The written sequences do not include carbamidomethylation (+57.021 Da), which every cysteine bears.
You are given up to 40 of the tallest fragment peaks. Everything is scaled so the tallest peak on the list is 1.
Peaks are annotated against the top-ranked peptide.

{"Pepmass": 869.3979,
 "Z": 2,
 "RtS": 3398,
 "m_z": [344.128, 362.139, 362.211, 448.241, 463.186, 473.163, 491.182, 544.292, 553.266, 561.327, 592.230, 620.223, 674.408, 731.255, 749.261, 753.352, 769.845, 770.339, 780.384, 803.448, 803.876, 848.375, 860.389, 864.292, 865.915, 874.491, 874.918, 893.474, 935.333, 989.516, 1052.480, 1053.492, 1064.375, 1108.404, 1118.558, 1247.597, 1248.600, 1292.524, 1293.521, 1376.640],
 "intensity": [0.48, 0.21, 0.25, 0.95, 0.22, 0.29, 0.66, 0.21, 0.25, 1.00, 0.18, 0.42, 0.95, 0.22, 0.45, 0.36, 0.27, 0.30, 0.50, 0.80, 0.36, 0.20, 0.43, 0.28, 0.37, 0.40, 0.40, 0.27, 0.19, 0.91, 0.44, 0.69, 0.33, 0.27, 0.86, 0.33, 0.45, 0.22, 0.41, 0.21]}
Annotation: nothing assigned
Candidates, best first: no confident match
Neutral mass: 1736.781 Da

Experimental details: The sample is from Adineta vaga. Recorded for this sample: material: whole animal soluble protein extract. Peptides were produced with trypsin as the protease. The measurements were made on timsTOF Pro.